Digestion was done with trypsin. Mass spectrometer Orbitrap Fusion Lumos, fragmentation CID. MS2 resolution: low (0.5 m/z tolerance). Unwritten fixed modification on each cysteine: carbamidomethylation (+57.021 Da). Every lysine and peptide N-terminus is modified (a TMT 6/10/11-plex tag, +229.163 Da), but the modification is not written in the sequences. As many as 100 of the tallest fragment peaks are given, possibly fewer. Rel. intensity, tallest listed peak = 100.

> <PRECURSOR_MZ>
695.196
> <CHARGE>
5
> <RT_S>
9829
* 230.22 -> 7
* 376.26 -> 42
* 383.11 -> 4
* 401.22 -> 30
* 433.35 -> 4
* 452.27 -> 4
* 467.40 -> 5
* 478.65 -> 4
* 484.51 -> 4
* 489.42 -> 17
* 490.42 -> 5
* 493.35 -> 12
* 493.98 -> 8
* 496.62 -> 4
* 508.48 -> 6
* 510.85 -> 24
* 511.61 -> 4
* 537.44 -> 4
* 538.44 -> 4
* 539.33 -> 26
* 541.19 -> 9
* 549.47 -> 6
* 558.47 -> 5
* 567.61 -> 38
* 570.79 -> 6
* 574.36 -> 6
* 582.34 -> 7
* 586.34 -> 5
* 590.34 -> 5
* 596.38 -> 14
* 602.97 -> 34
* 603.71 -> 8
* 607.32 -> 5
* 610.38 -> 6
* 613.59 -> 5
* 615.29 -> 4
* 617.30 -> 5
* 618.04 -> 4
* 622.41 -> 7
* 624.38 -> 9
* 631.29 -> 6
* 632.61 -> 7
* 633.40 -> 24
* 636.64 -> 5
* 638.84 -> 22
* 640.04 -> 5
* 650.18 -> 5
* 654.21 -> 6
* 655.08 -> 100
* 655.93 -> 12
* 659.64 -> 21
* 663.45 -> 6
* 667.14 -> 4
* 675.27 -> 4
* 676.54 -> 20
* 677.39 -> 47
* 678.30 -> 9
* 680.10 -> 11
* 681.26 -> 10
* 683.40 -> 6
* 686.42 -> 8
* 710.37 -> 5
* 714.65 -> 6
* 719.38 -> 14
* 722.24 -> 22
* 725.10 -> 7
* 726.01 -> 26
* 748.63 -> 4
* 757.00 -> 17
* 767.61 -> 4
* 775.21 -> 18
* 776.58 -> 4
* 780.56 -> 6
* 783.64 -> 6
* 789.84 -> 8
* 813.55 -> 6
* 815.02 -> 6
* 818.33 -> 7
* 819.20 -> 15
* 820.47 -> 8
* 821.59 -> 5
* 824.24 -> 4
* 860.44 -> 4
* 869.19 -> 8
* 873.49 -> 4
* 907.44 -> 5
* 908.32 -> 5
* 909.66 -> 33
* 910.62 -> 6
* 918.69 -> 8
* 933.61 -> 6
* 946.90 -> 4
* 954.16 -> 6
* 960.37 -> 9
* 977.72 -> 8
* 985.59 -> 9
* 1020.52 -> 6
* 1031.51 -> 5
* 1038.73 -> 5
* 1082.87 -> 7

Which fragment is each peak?
376.26	y1+
489.42	y2+
490.42	y2+ iso1
493.35	y7++
510.85	b6++
567.61	b7++
602.97	b8++
650.18	b3+
655.08	y10++
676.54	b9++
726.01	b10++
819.20	y14++
907.44	b5+
909.66	b14-H2O++
918.69	b14++
985.59	y7+
1020.52	b6+

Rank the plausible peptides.
  EQYEQILAFVQGTVAEGAPIIPISAQLK 0.99

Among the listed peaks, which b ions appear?
b3, b5, b6, b7, b8, b9, b10 and b14.

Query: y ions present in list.
y1, y2, y7, y10 and y14.

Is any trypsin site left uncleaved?
No missed sites.

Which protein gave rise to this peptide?
Eukaryotic translation initiation factor 2 subunit 3B (EIF2S3B, Q2VIR3), residues 202 to 229 (not unique: other genes encoding it, 1).